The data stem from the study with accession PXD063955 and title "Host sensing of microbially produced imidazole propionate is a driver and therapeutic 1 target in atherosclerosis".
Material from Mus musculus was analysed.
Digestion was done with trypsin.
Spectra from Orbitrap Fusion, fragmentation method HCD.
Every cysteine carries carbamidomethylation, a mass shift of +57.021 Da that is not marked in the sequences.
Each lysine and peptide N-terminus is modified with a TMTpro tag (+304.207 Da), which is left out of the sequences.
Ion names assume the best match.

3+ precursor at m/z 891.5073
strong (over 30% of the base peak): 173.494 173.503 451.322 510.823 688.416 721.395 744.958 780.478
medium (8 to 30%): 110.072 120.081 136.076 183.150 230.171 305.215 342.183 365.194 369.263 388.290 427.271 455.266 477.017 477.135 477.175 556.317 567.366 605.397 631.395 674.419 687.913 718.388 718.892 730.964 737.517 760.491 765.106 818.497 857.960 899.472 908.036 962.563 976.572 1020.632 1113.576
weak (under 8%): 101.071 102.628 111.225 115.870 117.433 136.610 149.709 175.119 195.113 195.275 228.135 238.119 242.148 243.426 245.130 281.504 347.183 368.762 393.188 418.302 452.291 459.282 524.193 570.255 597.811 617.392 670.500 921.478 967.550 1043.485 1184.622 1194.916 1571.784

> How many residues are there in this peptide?
Its length is 19 residues.

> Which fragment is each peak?
y6 at 721.395 | y10 at 1113.576 | y11 +A at 1184.622 | b1 +K at 737.517 | b1++ at 369.263 | b4 +PAD at 1020.632 | b4++ at 510.823 | b5++ +L at 567.366 | b6++ +Q at 631.395 | b7++ +N at 688.416 | b8++ +L at 744.958 | b9++ +A at 780.478 | b12++ +PGT at 908.036 | b13++ +H at 976.572 | internal PP at 195.113 | internal NL at 228.135 | internal PF at 245.130 | internal PPF at 342.183 | internal PGTH at 393.188 | internal PPFI at 455.266 | internal PPFIT at 556.317 | immonium Q at 101.071 | immonium H at 110.072 | immonium F at 120.081 | intact tag at 305.215

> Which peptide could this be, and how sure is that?
KPADLQNLAPGTHPPFITF
ID confidence: secure, 99%

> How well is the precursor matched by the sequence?
Error in ppm: +0.7 (calculated m/z 891.5067).

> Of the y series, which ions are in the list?
y6, y10 and y11.